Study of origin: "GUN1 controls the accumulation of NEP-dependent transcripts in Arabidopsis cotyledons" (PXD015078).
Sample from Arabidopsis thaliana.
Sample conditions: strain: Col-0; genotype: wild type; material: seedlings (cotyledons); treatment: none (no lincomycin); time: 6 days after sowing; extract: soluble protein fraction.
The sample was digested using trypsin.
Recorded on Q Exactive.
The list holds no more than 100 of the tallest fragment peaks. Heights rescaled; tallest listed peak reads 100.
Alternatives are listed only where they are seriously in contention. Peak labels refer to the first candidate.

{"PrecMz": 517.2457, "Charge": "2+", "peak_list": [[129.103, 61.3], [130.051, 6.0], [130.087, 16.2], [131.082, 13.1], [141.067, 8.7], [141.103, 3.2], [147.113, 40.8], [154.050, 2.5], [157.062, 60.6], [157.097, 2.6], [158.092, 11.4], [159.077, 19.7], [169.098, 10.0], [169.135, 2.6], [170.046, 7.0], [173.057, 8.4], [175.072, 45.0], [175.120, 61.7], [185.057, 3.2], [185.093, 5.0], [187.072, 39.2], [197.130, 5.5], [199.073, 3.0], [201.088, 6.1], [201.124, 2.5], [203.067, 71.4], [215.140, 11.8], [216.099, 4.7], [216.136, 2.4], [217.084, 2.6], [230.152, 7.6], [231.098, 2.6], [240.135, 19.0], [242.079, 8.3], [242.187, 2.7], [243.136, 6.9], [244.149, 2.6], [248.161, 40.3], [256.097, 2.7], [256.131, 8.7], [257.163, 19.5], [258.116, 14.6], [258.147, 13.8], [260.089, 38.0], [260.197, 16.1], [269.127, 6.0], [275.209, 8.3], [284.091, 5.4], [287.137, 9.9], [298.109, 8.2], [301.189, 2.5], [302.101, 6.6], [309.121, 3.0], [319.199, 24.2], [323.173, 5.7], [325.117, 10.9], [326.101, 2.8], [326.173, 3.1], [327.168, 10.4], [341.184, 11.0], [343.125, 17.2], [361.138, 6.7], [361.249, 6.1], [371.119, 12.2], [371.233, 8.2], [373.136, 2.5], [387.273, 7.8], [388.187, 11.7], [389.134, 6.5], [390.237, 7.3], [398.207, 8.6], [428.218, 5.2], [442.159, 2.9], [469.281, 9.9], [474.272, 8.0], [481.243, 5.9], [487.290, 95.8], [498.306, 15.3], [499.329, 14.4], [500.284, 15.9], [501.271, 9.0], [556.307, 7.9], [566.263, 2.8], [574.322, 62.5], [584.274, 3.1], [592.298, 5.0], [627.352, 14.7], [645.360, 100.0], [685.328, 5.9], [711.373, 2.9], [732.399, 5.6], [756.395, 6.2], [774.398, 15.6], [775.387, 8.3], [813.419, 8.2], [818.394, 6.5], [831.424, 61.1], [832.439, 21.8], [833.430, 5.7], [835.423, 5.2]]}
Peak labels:
- 147.11: y1 +K
- 248.16: y2 +T
- 319.20: y3 +A
- 390.24: y4 +A
- 487.29: y5 +P
- 244.15: y5²⁺
- 574.32: y6 +S
- 645.36: y7 +A
- 774.40: y8 +E
- 831.42: y9 +G
- 203.07: b2 +SD
- 260.09: b3 +G
- 389.13: b4 +E
- 129.10: y1-H2O
- 130.09: y1-NH3
- 230.15: y2-H2O
- 301.19: y3-H2O
- 469.28: y5-H2O
- 556.31: y6-H2O
- 627.35: y7-H2O
- 756.40: y8-H2O
- 813.42: y9-H2O
- 185.06: b2-H2O
- 242.08: b3-H2O
- 371.12: b4-H2O
- 442.16: b5-H2O
- 175.07: a2
- 361.14: a4
- 131.08: internal AS-CO
- 141.07: internal AS-H2O
- 141.10: internal PA-CO
- 157.10: internal SP-CO
- 159.08: internal AS
- 169.10: internal PA
- 173.06: internal DG
- 185.09: internal SP
- 187.07: internal GE
- 201.09: internal EA
- 240.14: internal PAA
- 256.13: internal ASP
- 284.09: internal DGE-H2O
- 302.10: internal DGE
- 327.17: internal ASPA
- 341.18: internal PAAT
- 373.14: internal DGEA
Peptide call: SDGEASPAATK (prob. 99%)
PTMs: none
Chemical formula: C41H68N12O19
Mass error: +4.3 ppm
Explained intensity: 65%
Measured neutral mass: 1032.477 Da
Order taken from the database: S1-D2